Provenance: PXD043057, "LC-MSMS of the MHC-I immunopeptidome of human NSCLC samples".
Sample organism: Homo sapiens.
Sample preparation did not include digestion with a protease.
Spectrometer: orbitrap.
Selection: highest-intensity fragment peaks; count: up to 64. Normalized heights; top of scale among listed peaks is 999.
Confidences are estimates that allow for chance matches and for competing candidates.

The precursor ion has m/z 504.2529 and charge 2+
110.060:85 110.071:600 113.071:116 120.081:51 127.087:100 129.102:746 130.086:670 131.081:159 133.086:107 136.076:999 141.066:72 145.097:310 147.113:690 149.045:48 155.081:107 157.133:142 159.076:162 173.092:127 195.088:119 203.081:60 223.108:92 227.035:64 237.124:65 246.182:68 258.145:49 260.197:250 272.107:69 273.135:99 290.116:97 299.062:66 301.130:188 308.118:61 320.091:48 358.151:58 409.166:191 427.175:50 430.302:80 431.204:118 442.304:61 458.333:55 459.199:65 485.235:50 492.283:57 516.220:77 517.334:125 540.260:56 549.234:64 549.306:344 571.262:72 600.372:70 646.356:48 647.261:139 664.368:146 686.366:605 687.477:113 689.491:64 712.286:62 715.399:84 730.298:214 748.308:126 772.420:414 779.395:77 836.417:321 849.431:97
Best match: GTYHGMTLK
Assignment confidence: firm, 99%
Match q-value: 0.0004
Protein: Parafibromin (CDC73, Q6P1J9)
Position in protein: 313-321
Taxon: Homo sapiens
Neutral mass: 1006.491 Da
Residues the ladder does not order: G1-T2
Fragment ions: {"110.071": "H immonium", "129.102": "y1-H2O+", "130.086": "y1-NH3+", "131.081": "a2+", "136.076": "Y immonium", "141.066": "b2-H2O+", "147.113": "y1+", "159.076": "b2+", "195.088": "int(HG)", "260.197": "y2+", "272.107": "int(GMT-H2O)", "273.135": "int(YH-CO)", "290.116": "int(GMT)", "301.130": "int(YH)", "358.151": "int(YHG)", "427.175": "int(HGMT)", "431.204": "b8++", "459.199": "b4+", "492.283": "y4+", "516.220": "b5+", "549.306": "y5+", "647.261": "b6+", "686.366": "y6+", "730.298": "b7-H2O+", "748.308": "b7+", "849.431": "y7+"}